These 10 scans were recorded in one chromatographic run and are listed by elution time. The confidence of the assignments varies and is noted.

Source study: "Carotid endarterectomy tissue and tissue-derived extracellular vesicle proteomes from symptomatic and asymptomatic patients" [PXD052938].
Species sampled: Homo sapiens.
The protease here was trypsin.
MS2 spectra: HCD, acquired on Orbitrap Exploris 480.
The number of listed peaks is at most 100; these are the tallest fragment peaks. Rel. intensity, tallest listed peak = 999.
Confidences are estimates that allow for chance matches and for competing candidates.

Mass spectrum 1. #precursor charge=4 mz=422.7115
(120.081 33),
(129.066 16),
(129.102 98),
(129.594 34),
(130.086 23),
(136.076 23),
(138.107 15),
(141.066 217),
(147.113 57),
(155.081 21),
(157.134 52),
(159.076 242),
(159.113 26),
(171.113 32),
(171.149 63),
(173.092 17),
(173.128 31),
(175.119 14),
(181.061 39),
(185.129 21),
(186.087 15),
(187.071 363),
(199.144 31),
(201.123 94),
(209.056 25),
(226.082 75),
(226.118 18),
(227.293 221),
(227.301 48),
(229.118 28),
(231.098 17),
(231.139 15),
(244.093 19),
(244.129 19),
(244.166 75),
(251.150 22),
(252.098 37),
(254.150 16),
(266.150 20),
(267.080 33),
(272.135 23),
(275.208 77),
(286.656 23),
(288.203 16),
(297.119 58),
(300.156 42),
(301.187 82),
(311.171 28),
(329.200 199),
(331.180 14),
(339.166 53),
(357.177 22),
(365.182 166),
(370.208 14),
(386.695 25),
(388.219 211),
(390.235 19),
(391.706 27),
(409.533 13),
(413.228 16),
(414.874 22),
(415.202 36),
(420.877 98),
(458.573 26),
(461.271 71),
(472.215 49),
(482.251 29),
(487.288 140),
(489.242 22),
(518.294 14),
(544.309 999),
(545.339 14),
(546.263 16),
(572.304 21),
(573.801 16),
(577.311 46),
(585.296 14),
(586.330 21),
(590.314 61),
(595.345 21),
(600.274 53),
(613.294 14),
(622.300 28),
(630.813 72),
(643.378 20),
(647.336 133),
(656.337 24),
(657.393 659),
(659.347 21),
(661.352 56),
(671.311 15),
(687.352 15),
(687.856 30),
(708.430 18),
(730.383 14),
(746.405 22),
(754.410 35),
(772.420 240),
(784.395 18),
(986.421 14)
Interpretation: ENAIDRAEQAEADKK, 0.45 / ENALDRAEQAEADKK, 0.45
Matched peaks, taking the likeliest candidate: 147.113 is y1 | 275.208 is y2 | 138.107 is y2++ | 390.235 is y3 | 461.271 is y4 | 231.139 is y4++ | 590.314 is y5 | 661.352 is y6 | 331.180 is y6++ | 630.813 is y11++ | 420.877 is y11+++ | 687.352 is y12++ | 458.573 is y12+++ | 482.251 is y13+++ | 244.093 is b2 | 129.102 is y1-H2O | 130.086 is y1-NH3 | 129.594 is y2-NH3++ | 572.304 is y5-H2O | 286.656 is y5-H2O++ | 386.695 is y7-NH3++ | 622.300 is y11-NH3++ | 226.082 is b2-H2O | 297.119 is b3-H2O

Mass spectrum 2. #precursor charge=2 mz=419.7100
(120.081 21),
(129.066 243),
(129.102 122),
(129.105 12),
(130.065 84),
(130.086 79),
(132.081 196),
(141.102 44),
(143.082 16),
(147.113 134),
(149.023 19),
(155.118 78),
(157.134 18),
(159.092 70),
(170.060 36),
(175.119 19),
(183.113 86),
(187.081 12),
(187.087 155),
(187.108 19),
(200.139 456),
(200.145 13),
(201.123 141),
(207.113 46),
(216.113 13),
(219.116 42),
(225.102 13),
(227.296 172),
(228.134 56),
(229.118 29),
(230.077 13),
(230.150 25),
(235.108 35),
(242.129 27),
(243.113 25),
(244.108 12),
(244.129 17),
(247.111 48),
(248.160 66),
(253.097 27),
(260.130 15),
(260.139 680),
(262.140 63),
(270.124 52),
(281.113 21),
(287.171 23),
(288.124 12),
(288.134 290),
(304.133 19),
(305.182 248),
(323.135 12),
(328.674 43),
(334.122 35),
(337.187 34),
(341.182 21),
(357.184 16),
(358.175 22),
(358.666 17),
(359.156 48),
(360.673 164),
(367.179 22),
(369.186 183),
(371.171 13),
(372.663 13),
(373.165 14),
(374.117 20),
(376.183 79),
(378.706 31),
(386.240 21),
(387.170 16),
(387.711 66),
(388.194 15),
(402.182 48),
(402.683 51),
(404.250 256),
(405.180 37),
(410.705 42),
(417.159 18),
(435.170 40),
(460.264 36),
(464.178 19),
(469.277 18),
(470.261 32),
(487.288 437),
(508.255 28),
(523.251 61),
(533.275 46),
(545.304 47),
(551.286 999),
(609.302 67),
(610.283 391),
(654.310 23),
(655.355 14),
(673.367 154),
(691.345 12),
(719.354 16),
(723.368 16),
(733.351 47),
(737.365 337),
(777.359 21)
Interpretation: TWM[+15.9949]VGTK, 0.99
Matched peaks: 147.113 is y1 | 248.160 is y2 | 305.182 is y3 | 404.250 is y4 | 551.286 is y5 | 737.365 is y6 | 369.186 is y6++ | 288.134 is b2 | 435.170 is b3 | 129.102 is y1-H2O | 130.086 is y1-NH3 | 230.150 is y2-H2O | 287.171 is y3-H2O | 386.240 is y4-H2O | 487.288 is y5-CH4SO | 533.275 is y5-H2O | 673.367 is y6-CH4SO | 719.354 is y6-H2O | 337.187 is y6-CH4SO++ | 360.673 is y6-NH3++ | 270.124 is b2-H2O | 371.171 is b3-CH4SO | 417.159 is b3-H2O | 260.139 is a2 | 387.711 is precursor-CH4SO++ | 410.705 is precursor-H2O++ | 219.116 is int(M[+15.9949]V-CO) | 247.111 is int(M[+15.9949]V) | 304.133 is int(M[+15.9949]VG) | 334.122 is int(WM[+15.9949]) | 405.180 is int(M[+15.9949]VGT) | 159.092 is immonium W

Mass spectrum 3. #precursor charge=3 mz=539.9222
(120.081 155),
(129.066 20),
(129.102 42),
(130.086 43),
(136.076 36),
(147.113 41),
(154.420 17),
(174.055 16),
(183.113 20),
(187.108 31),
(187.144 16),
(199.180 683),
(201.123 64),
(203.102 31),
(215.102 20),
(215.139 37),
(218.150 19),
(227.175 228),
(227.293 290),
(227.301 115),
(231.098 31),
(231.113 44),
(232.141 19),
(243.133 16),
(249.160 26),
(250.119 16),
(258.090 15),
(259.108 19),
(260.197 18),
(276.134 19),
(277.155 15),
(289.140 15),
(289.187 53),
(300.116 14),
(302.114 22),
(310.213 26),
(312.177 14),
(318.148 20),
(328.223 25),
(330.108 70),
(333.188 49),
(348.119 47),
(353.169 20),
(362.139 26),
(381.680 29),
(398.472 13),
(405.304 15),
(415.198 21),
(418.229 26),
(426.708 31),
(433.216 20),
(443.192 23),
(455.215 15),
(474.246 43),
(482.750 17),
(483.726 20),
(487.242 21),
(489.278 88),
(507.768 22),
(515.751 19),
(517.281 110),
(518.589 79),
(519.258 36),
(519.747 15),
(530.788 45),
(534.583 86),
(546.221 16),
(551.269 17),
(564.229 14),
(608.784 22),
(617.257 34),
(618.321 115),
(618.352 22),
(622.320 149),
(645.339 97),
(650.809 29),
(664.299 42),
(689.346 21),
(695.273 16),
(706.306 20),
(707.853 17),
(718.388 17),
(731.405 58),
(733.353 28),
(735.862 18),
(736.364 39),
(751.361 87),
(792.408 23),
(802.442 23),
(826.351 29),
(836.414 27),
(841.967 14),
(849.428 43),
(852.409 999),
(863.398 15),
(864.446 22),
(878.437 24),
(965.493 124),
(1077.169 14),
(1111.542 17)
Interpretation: M[+15.9949]GLGHEQGFGAPC[+57.0215]LK, 0.90
Matched peaks: 147.113 is y1 | 260.197 is y2 | 517.281 is y4 | 645.339 is y6 | 792.408 is y7 | 849.428 is y8 | 650.809 is y12++ | 735.862 is y14++ | 318.148 is b3 | 826.351 is b8 | 129.102 is y1-H2O | 130.086 is y1-NH3 | 518.589 is precursor-CH4SO+++ | 120.081 is immonium F
Probably mixed in: IITEGFEAAK (2+, m/z 539.79): 218.150 is y2 | 227.175 is b2 | 289.187 is y3 | 328.223 is b3 | 418.229 is y4 | 622.320 is y6 | 751.361 is y7 | 852.409 is y8 | 965.493 is y9

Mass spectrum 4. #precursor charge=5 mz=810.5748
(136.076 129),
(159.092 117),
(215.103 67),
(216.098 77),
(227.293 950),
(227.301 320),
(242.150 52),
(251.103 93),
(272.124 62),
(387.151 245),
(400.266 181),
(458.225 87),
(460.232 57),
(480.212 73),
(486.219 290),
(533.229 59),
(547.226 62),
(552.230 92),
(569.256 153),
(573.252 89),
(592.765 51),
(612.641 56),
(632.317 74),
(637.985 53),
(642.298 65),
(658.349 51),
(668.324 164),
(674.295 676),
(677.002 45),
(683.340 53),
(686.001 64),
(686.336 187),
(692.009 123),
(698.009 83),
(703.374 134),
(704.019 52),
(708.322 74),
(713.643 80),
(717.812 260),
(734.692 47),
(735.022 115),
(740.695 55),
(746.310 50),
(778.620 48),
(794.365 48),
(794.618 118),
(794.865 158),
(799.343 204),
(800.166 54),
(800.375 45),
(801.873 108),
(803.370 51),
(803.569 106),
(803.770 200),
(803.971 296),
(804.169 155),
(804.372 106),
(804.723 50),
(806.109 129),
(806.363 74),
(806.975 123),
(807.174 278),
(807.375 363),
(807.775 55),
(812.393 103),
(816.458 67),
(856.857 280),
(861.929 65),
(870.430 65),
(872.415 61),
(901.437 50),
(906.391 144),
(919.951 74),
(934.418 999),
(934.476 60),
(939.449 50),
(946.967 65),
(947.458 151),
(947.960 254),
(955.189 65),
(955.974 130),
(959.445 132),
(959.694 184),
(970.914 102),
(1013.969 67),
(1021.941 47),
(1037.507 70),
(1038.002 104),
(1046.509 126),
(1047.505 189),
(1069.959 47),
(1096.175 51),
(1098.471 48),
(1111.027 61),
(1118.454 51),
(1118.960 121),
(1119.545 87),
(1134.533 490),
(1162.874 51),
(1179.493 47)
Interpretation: QSPDHPTVGAGVLHITENGPTEVDYSPSDM[+15.9949]QDSSLSHK, 0.90
Matched peaks: 658.349 is y6 | 901.437 is y8 | 674.295 is y12++ | 717.812 is y13++ | 799.343 is y14++ | 533.229 is y14+++ | 856.857 is y15++ | 906.391 is y16++ | 970.914 is y17++ | 1069.959 is y19++ | 713.643 is y19+++ | 1098.471 is y20++ | 1096.175 is y31+++ | 216.098 is b2 | 870.430 is b17++ | 955.974 is b19++ | 1119.545 is b22++ | 872.415 is b25+++ | 573.252 is y10-H2O++ | 642.298 is y12-CH4SO++ | 547.226 is b5-H2O | 746.310 is b7-NH3 | 861.929 is b17-NH3++ | 946.967 is b19-H2O++ | 947.458 is b19-NH3++ | 1046.509 is b21-NH3++ | 1111.027 is b22-NH3++ | 806.975 is precursor-H2O^5 | 807.174 is precursor-NH3^5 | 272.124 is int(SPS) | 387.151 is int(SPSD) | 458.225 is int(ITEN) | 136.076 is immonium Y | 807.375 is precursor-NH3^5 isotope | 947.960 is b19-NH3++ isotope

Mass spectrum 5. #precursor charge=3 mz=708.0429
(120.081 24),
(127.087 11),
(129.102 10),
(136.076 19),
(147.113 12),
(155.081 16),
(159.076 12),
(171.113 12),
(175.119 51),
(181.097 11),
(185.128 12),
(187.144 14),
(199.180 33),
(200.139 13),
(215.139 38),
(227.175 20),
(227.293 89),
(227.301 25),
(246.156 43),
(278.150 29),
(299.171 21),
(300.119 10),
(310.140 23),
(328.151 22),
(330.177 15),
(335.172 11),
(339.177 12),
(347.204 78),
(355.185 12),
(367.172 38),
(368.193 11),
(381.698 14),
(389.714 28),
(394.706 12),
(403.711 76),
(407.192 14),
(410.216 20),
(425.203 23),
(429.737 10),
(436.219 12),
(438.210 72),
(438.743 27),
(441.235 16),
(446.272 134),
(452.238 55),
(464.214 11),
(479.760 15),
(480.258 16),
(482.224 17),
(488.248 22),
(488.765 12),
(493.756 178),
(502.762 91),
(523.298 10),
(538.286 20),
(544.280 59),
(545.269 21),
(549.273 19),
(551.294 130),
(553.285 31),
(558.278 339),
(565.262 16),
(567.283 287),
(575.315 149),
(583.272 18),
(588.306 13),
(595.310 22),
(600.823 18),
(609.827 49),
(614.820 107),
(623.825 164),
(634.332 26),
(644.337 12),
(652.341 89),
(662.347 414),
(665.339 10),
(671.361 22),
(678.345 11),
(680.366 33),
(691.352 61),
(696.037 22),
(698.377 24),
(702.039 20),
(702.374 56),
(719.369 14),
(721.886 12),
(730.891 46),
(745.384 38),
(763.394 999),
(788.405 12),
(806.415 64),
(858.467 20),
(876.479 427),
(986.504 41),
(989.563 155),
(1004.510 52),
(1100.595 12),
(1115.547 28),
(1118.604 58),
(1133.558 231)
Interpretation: ASAHAITGPPTELITSEVTAR, 0.99
Matched peaks: 175.119 is y1 | 246.156 is y2 | 347.204 is y3 | 446.272 is y4 | 575.315 is y5 | 662.347 is y6 | 763.394 is y7 | 876.479 is y8 | 438.743 is y8++ | 989.563 is y9 | 1118.604 is y10 | 159.076 is b2 | 367.172 is b4 | 438.210 is b5 | 551.294 is b6 | 652.341 is b7 | 355.185 is b8++ | 806.415 is b9 | 403.711 is b9++ | 452.238 is b10++ | 1004.510 is b11 | 502.762 is b11++ | 1133.558 is b12 | 567.283 is b12++ | 623.825 is b13++ | 680.366 is b14++ | 730.891 is b15++ | 330.177 is y3-NH3 | 644.337 is y6-H2O | 745.384 is y7-H2O | 858.467 is y8-H2O | 429.737 is y8-H2O++ | 1100.595 is y10-H2O | 698.377 is y13-H2O++ | 634.332 is b7-H2O | 691.352 is b8-H2O | 788.405 is b9-H2O | 394.706 is b9-H2O++ | 986.504 is b11-H2O | 493.756 is b11-H2O++ | 1115.547 is b12-H2O | 614.820 is b13-H2O++ | 671.361 is b14-H2O++ | 721.886 is b15-H2O++ | 339.177 is a4 | 410.216 is a5 | 523.298 is a6 | 702.039 is precursor-H2O+++ | 702.374 is precursor-NH3+++ | 127.087 is int(GP-CO) | 155.081 is int(GP) | 185.128 is int(AI) | 187.144 is int(IT-CO) | 199.180 is int(LI-CO) | 215.139 is int(IT) | 227.175 is int(LI) | 310.140 is int(PTE-H2O) | 328.151 is int(PTE) | 425.203 is int(PPTE) | 441.235 is int(PTEL) | 538.286 is int(PPTEL)

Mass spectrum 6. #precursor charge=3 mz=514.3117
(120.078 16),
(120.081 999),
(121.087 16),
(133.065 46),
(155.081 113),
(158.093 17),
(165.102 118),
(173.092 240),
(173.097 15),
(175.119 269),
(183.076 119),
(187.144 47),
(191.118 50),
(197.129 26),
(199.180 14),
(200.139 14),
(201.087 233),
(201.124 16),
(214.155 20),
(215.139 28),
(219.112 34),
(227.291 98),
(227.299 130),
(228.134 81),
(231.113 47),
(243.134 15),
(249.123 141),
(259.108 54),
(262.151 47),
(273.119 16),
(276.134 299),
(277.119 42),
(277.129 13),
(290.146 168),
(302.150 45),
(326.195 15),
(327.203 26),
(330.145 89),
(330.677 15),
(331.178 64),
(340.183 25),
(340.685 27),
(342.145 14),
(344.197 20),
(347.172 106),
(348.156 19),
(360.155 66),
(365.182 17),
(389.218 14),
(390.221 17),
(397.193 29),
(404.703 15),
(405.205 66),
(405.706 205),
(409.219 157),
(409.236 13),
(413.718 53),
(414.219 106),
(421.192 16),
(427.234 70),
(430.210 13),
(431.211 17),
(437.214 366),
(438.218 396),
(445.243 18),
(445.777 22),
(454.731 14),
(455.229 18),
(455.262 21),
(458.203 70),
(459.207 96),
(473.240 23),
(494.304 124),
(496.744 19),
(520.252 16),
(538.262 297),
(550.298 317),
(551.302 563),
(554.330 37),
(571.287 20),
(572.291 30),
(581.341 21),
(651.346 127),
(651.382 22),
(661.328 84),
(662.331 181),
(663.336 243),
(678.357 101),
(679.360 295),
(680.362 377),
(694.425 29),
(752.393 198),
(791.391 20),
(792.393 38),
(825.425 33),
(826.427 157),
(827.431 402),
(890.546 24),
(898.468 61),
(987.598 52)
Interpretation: LNVQVPPVISPHLK, 0.90
Matched peaks: 494.304 is y4 | 581.341 is y5 | 694.425 is y6 | 890.546 is y8 | 445.777 is y8++ | 987.598 is y9 | 228.134 is b2 | 327.203 is b3 | 455.262 is b4 | 554.330 is b5 | 651.382 is b6 | 200.139 is a2
Probably mixed in: EAFQLFDR (2+, m/z 513.26): 175.119 is y1 | 201.087 is b2 | 290.146 is y2 | 348.156 is b3 | 437.214 is y3 | 550.298 is y4 | 678.357 is y5 | 825.425 is y6

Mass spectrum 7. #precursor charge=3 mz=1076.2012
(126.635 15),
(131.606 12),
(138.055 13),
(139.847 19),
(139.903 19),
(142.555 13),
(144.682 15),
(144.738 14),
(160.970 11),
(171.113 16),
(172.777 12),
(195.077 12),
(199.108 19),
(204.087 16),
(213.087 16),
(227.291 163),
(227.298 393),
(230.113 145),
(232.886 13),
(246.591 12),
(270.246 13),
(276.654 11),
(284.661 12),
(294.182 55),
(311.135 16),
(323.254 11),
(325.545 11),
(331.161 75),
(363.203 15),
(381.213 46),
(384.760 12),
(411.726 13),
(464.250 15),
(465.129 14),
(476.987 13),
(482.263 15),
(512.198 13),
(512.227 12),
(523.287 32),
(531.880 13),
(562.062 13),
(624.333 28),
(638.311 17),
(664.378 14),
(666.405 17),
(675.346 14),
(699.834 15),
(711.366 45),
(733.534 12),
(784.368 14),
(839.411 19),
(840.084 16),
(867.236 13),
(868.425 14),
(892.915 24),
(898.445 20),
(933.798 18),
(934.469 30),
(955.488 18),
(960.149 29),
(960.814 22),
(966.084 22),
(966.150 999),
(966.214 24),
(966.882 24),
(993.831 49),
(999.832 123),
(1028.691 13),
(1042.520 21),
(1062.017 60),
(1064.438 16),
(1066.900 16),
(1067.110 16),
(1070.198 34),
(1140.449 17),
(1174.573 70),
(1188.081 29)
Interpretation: TQTPPVSPAPQPTEERLPSSPVYEDAASFK, 0.90
Matched peaks: 294.182 is y2 | 381.213 is y3 | 523.287 is y5 | 638.311 is y6 | 898.445 is y16++ | 1062.017 is y19++ | 1174.573 is y21++ | 966.150 is y27+++ | 999.832 is y28+++ | 230.113 is b2 | 331.161 is b3 | 624.333 is b6 | 711.366 is b7 | 363.203 is y3-H2O | 213.087 is b2-NH3 | 955.488 is b18-NH3++ | 1042.520 is b20-NH3++ | 1070.198 is precursor-H2O+++

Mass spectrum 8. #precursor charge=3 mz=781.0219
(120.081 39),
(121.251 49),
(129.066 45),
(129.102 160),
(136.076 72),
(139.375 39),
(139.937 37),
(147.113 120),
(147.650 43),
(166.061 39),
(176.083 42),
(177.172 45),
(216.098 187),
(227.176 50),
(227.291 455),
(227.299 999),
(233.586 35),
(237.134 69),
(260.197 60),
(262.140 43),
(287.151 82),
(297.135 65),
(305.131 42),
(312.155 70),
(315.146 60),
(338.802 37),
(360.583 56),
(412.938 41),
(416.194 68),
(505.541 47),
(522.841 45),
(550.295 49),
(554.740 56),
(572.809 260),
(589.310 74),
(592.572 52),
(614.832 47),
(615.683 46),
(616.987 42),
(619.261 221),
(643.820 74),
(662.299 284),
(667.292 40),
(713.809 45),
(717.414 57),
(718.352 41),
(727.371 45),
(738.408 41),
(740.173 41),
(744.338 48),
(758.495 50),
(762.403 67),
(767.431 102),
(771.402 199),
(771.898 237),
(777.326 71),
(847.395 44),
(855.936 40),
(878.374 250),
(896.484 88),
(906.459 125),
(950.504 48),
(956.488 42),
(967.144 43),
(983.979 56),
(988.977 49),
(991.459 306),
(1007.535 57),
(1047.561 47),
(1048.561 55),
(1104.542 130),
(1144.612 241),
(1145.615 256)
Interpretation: RGLFDEEM[+15.9949]NEILTDPSDDTK, 0.98
Matched peaks: 147.113 is y1 | 662.299 is y6 | 777.326 is y7 | 878.374 is y8 | 991.459 is y9 | 1104.542 is y10 | 589.310 is b5 | 718.352 is b6 | 847.395 is b7 | 554.740 is b9++ | 619.261 is b10++ | 129.102 is y1-H2O | 667.292 is b11-NH3++ | 120.081 is immonium F

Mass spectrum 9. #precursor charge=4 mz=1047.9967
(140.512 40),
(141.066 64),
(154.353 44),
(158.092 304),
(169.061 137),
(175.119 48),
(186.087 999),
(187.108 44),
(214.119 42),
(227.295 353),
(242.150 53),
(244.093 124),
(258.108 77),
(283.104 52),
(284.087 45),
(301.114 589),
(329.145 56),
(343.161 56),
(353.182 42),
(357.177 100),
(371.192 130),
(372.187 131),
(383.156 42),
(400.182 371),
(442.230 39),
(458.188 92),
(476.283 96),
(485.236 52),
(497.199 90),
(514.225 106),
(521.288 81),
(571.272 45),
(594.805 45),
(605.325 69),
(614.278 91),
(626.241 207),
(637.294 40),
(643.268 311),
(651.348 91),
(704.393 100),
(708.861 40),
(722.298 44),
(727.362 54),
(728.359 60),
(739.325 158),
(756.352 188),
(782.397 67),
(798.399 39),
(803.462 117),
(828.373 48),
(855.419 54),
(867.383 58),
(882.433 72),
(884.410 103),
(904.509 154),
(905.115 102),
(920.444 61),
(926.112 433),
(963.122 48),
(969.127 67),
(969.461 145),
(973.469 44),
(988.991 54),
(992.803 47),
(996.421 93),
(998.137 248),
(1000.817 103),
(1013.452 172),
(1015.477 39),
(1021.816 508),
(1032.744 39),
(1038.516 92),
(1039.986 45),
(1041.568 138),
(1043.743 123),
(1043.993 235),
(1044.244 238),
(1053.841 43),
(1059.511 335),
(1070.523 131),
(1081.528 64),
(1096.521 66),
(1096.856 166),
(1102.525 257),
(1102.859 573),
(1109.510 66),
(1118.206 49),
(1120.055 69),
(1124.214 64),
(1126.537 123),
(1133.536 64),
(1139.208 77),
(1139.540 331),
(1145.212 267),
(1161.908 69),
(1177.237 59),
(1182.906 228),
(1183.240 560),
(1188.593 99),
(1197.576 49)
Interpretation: NADVNELQEIASEPDSTHVYNVAEFDLM[+15.9949]HTVVESLTR, 0.99
Matched peaks: 175.119 is y1 | 476.283 is y4 | 605.325 is y5 | 704.393 is y6 | 803.462 is y7 | 904.509 is y8 | 1041.568 is y9 | 521.288 is y9++ | 1188.593 is y10 | 594.805 is y10++ | 651.348 is y11++ | 708.861 is y12++ | 782.397 is y13++ | 882.433 is y15++ | 988.991 is y17++ | 1070.523 is y18++ | 1120.055 is y19++ | 855.419 is y22+++ | 926.112 is y24+++ | 969.127 is y25+++ | 998.137 is y26+++ | 1021.816 is y27+++ | 1059.511 is y28+++ | 1102.525 is y29+++ | 1145.212 is y30+++ | 1182.906 is y31+++ | 186.087 is b2 | 301.114 is b3 | 400.182 is b4 | 514.225 is b5 | 643.268 is b6 | 756.352 is b7 | 884.410 is b8 | 1013.452 is b9 | 1126.537 is b10 | 1197.576 is b11 | 1038.516 is y18-CH4SO++ | 169.061 is b2-NH3 | 283.104 is b3-H2O | 284.087 is b3-NH3 | 383.156 is b4-NH3 | 497.199 is b5-NH3 | 626.241 is b6-NH3 | 739.325 is b7-NH3 | 867.383 is b8-NH3 | 996.421 is b9-NH3 | 1109.510 is b10-NH3 | 158.092 is a2 | 372.187 is a4 | 728.359 is a7 | 1043.743 is precursor-NH3++++ | 214.119 is int(VN) | 242.150 is int(LQ) | 244.093 is int(NE) | 258.108 is int(QE) | 329.145 is int(DVN) | 343.161 is int(VNE) | 353.182 is int(ELQ-H2O) | 357.177 is int(NEL) | 371.192 is int(ELQ) | 442.230 is int(QEIA) | 458.188 is int(DVNE) | 485.236 is int(NELQ) | 637.294 is int(PDSTHV) | 969.461 is y25+++ isotope | 1043.993 is precursor-NH3++++ isotope | 1044.244 is precursor-NH3++++ 2nd isotope | 1102.859 is y29+++ isotope | 1183.240 is y31+++ isotope

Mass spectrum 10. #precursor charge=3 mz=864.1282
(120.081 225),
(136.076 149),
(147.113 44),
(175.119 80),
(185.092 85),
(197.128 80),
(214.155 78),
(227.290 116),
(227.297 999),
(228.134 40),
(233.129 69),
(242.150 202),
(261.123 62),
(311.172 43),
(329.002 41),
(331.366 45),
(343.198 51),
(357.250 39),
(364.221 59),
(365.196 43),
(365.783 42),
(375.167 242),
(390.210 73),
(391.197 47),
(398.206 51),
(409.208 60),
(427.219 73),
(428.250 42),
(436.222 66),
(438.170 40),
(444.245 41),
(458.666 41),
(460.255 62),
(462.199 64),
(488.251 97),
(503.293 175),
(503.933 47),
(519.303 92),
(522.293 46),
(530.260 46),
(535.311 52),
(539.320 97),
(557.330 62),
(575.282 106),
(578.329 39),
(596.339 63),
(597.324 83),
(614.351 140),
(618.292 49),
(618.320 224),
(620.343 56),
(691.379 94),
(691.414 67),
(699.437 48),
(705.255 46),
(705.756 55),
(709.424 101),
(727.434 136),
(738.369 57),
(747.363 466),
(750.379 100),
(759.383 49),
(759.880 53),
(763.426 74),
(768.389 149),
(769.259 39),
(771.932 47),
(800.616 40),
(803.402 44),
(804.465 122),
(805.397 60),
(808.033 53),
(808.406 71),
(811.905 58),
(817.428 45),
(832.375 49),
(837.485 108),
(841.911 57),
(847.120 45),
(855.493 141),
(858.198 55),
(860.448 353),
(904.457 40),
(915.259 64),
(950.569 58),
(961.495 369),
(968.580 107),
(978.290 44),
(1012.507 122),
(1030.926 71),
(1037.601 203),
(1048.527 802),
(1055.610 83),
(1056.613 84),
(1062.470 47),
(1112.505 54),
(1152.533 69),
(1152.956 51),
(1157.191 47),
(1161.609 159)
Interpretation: QLTTLGIQLSPYNLSTLEDLNTR, 0.99
Matched peaks: 175.119 is y1 | 390.210 is y3 | 503.293 is y4 | 618.320 is y5 | 747.363 is y6 | 860.448 is y7 | 961.495 is y8 | 1048.527 is y9 | 1161.609 is y10 | 768.389 is y13++ | 811.905 is y14++ | 242.150 is b2 | 343.198 is b3 | 444.245 is b4 | 557.330 is b5 | 614.351 is b6 | 727.434 is b7 | 855.493 is b8 | 968.580 is b9 | 1055.610 is b10 | 759.383 is y13-H2O++ | 759.880 is y13-NH3++ | 427.219 is b4-NH3 | 539.320 is b5-H2O | 596.339 is b6-H2O | 597.324 is b6-NH3 | 709.424 is b7-H2O | 837.485 is b8-H2O | 950.569 is b9-H2O | 1037.601 is b10-H2O | 214.155 is a2 | 699.437 is a7 | 185.092 is int(SP) | 228.134 is int(NL) | 233.129 is int(PY-CO) | 261.123 is int(PY) | 375.167 is int(PYN) | 391.197 is int(YNL) | 462.199 is int(SPYN) | 488.251 is int(PYNL) | 575.282 is int(PYNLS) | 136.076 is immonium Y | 1056.613 is b10 isotope